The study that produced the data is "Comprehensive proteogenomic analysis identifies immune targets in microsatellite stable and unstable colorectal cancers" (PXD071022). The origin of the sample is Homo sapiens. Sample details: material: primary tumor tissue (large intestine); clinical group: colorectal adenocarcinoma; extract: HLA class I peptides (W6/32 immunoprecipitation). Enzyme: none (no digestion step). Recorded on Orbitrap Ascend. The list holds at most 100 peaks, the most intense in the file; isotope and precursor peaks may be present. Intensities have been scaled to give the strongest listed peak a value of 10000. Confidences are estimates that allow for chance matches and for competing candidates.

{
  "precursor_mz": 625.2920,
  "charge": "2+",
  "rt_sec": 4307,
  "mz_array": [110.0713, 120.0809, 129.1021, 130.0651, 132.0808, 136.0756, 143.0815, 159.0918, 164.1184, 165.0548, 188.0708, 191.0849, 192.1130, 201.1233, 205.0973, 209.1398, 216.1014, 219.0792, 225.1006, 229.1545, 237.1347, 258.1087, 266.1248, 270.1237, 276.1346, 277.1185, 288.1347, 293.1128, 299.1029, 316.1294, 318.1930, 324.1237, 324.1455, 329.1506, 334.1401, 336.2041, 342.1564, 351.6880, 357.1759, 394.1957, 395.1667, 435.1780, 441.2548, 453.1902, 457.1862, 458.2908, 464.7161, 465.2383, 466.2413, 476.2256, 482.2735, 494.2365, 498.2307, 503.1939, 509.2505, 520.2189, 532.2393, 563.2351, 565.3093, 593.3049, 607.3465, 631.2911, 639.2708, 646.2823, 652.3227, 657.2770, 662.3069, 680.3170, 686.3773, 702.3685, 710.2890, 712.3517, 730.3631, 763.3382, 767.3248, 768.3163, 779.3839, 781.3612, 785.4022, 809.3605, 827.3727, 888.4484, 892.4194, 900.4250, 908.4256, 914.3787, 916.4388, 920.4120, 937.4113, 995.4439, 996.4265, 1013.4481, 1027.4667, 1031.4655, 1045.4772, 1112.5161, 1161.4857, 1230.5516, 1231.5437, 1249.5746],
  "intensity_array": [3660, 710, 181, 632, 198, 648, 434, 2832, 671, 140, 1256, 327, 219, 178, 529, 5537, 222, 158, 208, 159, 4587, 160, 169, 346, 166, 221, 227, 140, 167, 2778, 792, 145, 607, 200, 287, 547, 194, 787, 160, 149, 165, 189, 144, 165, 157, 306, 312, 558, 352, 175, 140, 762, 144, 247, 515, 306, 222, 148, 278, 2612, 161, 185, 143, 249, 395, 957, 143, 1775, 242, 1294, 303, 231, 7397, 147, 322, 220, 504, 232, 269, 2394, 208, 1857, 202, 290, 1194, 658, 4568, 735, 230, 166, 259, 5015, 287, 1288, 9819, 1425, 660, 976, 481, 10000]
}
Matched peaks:
205.0973 → y1 +W
334.1401 → y2 +E
520.2189 → y3 +W
657.2770 → y4 +H
914.3787 → y6 +EQ
1013.4481 → y7 +V
1112.5161 → y8 +V
237.1347 → b2 +HV
336.2041 → b3 +V
593.3049 → b5 +EQ
730.3631 → b6 +H
916.4388 → b7 +W
1045.4772 → b8 +E
316.1294 → y2-H2O
639.2708 → y4-H2O
767.3248 → y5-H2O
768.3163 → y5-NH3
995.4439 → y7-H2O
996.4265 → y7-NH3
318.1930 → b3-H2O
712.3517 → b6-H2O
357.1759 → b6-NH3²⁺
1027.4667 → b8-H2O
209.1398 → a2
565.3093 → a5
702.3685 → a6
888.4484 → a7
1249.5746 → precursor
258.1087 → internal EQ
266.1248 → internal QH
324.1455 → internal HW
395.1667 → internal EQH
435.1780 → internal HWE-H2O
453.1902 → internal HWE
494.2365 → internal VEQH
110.0713 → immonium H
159.0918 → immonium W
Putative peptide: HVVEQHWEW, almost certain, 99%
Chemical formula: C59H76N16O15 | Precursor error: +1.5 ppm | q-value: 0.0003 | Species: Homo sapiens | Neutral mass: 1248.569 Da | Residues the ladder does not order: E4-Q5